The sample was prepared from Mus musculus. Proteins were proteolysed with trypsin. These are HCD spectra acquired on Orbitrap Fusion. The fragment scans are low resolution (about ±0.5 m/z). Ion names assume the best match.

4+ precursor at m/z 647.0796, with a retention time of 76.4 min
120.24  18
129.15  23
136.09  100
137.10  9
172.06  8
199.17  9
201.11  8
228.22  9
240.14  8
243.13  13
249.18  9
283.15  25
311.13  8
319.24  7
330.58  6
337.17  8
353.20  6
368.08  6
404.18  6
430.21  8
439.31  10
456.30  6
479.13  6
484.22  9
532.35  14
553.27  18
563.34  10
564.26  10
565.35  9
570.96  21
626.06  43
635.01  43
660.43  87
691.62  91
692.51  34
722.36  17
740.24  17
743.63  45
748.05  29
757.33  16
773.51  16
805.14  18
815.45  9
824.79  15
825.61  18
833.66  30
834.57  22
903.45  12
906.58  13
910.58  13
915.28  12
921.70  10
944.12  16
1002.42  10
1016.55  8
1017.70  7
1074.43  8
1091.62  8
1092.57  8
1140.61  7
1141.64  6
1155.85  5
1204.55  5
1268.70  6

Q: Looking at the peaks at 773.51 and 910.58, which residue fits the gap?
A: The two peaks differ by 137.07; this matches histidine (H), residue mass 137.06.

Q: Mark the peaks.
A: 563.34 = y4; 660.43 = y5; 330.58 = y5^2; 773.51 = y6; 910.58 = y7; 1140.61 = y9; 570.96 = y9^2; 1268.70 = y10; 635.01 = y10^2; 691.62 = y11^2; 748.05 = y12^2; 805.14 = y13^2; 833.66 = y14^2; 915.28 = y15^2; 311.13 = b2; 439.31 = b3; 553.27 = b4; 757.33 = b6; 1091.62 = b9; 1204.55 = b10; 129.15 = y1-18; 626.06 = y10-18^2; 740.24 = b6-17; 903.45 = b7-17; 283.15 = a2; 120.24 = immonium F; 136.09 = immonium Y

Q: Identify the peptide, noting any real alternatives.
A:
1) YFQNFGYGNIIQDDHIPFLRK, 0.99

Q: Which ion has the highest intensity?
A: At m/z 136.09 the ion is immonium Y, which denotes the immonium ion of tyrosine.

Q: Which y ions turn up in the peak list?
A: y4, y5, y6, y7, y9, y10, y11, y12, y13, y14 and y15.

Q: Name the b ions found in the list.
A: b2, b3, b4, b6, b9 and b10.

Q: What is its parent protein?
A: Glutaminyl-peptide cyclotransferase (Qpct, Q9CYK2), residues 294 to 314.